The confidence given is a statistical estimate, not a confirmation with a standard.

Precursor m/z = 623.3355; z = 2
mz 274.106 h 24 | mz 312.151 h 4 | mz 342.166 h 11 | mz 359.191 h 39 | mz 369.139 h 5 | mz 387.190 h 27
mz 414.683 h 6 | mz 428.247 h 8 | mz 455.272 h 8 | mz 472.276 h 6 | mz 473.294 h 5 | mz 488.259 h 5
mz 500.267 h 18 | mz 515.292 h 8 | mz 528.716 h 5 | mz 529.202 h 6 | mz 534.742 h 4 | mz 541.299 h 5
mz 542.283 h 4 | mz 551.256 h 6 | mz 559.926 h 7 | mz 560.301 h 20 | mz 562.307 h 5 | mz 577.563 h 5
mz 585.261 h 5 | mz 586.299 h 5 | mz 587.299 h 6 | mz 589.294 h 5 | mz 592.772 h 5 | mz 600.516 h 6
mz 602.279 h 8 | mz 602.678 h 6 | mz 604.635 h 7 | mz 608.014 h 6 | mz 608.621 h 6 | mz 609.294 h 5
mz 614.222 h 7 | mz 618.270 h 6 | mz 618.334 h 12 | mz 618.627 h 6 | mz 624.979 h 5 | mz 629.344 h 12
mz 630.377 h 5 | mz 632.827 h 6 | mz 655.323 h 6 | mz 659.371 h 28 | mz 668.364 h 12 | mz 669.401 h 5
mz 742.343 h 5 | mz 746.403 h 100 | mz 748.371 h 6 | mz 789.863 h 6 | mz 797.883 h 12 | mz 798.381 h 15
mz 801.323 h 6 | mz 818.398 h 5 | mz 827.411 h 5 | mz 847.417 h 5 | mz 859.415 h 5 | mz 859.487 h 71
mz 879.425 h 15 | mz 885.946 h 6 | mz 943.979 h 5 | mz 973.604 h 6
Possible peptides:
- TGDILSVEGGLGK, probability 90%
Calculated mass: 1244.6612 Da; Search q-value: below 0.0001; Measured neutral mass: 1244.656 Da
Fragment ions:
mz 274.106 h 24 annotation b3 | mz 312.151 h 4 annotation ? | mz 342.166 h 11 annotation ? | mz 359.191 h 39 annotation a4 | mz 369.139 h 5 annotation ? | mz 387.190 h 27 annotation b4
mz 414.683 h 6 annotation ? | mz 428.247 h 8 annotation ? | mz 455.272 h 8 annotation ? | mz 472.276 h 6 annotation a5 | mz 473.294 h 5 annotation ? | mz 488.259 h 5 annotation ?
mz 500.267 h 18 annotation b5 | mz 515.292 h 8 annotation ? | mz 528.716 h 5 annotation ? | mz 529.202 h 6 annotation ? | mz 534.742 h 4 annotation ? | mz 541.299 h 5 annotation ?
mz 542.283 h 4 annotation y6-H2O | mz 551.256 h 6 annotation ? | mz 559.926 h 7 annotation ? | mz 560.301 h 20 annotation y6 | mz 562.307 h 5 annotation ? | mz 577.563 h 5 annotation ?
mz 585.261 h 5 annotation ? | mz 586.299 h 5 annotation ? | mz 587.299 h 6 annotation b6 | mz 589.294 h 5 annotation ? | mz 592.772 h 5 annotation ? | mz 600.516 h 6 annotation ?
mz 602.279 h 8 annotation ? | mz 602.678 h 6 annotation ? | mz 604.635 h 7 annotation ? | mz 608.014 h 6 annotation ? | mz 608.621 h 6 annotation ? | mz 609.294 h 5 annotation ?
mz 614.222 h 7 annotation ? | mz 618.270 h 6 annotation ? | mz 618.334 h 12 annotation ? | mz 618.627 h 6 annotation ? | mz 624.979 h 5 annotation ? | mz 629.344 h 12 annotation ?
mz 630.377 h 5 annotation ? | mz 632.827 h 6 annotation ? | mz 655.323 h 6 annotation ? | mz 659.371 h 28 annotation y7 | mz 668.364 h 12 annotation b7-H2O | mz 669.401 h 5 annotation ?
mz 742.343 h 5 annotation ? | mz 746.403 h 100 annotation y8 | mz 748.371 h 6 annotation ? | mz 789.863 h 6 annotation ? | mz 797.883 h 12 annotation ? | mz 798.381 h 15 annotation ?
mz 801.323 h 6 annotation ? | mz 818.398 h 5 annotation ? | mz 827.411 h 5 annotation ? | mz 847.417 h 5 annotation ? | mz 859.415 h 5 annotation ? | mz 859.487 h 71 annotation y9
mz 879.425 h 15 annotation ? | mz 885.946 h 6 annotation ? | mz 943.979 h 5 annotation ? | mz 973.604 h 6 annotation ?

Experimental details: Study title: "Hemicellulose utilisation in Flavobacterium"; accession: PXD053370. The sample was prepared from Flavobacterium sp. F52. Cultures harvested at mid-late growth, lysed by boiling in LDS buffer, single SDS-PAGE gel band excised, reduced/alkylated, trypsin digested; nanoLC-ESI-MS/MS on Orbitrap Fusion, 60 min gradient, 25 cm column; MaxQuant LFQ. The sample: strain: DSM2064 (UW101); material: whole cells; medium: minimal A medium with xyloglucan. For digestion, trypsin was used. The instrument used was Orbitrap Fusion.